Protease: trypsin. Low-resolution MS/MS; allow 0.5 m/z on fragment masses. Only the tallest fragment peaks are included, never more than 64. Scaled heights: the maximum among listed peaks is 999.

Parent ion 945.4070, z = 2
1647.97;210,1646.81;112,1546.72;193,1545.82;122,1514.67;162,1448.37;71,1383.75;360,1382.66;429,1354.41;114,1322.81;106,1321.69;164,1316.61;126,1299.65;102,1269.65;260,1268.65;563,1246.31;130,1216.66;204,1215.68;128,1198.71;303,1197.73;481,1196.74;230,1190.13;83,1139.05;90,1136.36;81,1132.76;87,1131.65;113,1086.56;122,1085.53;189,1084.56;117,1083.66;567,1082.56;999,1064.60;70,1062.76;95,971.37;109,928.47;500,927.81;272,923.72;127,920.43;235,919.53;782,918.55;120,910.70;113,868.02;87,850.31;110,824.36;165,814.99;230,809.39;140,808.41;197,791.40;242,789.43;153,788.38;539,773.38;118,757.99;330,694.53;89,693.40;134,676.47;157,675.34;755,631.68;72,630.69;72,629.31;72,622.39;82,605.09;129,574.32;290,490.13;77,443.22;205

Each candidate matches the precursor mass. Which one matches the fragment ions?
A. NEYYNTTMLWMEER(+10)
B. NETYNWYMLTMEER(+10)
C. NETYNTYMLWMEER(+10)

B = NETYNWYMLTMEER(+10).

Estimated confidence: 0.99
Annotated peaks: 443.22 y3 | 490.13 b4-H2O | 574.32 y4 | 622.39 b5 | 675.34 y5 | 676.47 y5 isotope | 773.38 y11++ | 788.38 y6 | 789.43 y6 isotope | 791.40 b6-NH3 | 808.41 b6 | 919.53 y7 | 920.43 y7 isotope | 971.37 b7 | 1064.60 y8-H2O | 1082.56 y8 | 1083.66 y8 isotope | 1085.53 b8-NH3 | 1086.56 b8-NH3 isotope | 1215.68 b9 | 1268.65 y9 | 1269.65 y9 isotope | 1299.65 b10-NH3 | 1316.61 b10 | 1382.66 y10 | 1383.75 y10 isotope | 1545.82 y11 | 1646.81 y12